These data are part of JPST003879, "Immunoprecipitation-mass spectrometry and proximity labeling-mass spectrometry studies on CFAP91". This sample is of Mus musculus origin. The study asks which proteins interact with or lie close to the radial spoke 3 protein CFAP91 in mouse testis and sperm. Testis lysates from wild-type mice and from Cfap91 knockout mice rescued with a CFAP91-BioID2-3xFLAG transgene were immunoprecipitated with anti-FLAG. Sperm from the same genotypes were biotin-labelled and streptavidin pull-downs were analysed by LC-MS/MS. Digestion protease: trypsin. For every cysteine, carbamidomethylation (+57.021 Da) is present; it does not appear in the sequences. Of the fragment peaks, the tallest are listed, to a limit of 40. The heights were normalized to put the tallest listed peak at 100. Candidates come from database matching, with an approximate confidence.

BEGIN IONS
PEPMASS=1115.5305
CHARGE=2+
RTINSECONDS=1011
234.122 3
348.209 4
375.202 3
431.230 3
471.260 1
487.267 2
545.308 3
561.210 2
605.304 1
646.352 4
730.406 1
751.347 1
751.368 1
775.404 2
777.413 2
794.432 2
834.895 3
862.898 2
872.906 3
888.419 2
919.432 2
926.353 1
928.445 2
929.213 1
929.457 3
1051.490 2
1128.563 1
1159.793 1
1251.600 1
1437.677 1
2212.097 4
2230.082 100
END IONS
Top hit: NFIIGTFDATVYHMTVDGTK
ID confidence: 90%
Other candidates: none in contention
Error: -14.0 ppm; Intensity explained: 79%; Cleavages seen: 8 of 19; From protein: Cilia- and flagella-associated protein 251 (Cfap251, E9Q743); Location: 728-747; Species: Mus musculus; Residues whose order the peaks leave open: N1-I3, I4-G5, D8-A9, T10-V11, M14-K20
Identified fragments: a2+ (234.122), b3+ (375.202), b4-NH3+ (471.260), b5+ (545.308), b6+ (646.352), y7+ (751.368), b7-H2O+ (775.404), y15-NH3++ (834.895), y16-H2O++ (862.898), y8+ (888.419), y17-H2O++ (919.432), y17++ (928.445), y9+ (1051.490), y11+ (1251.600), y13+ (1437.677), prec+ (2230.082)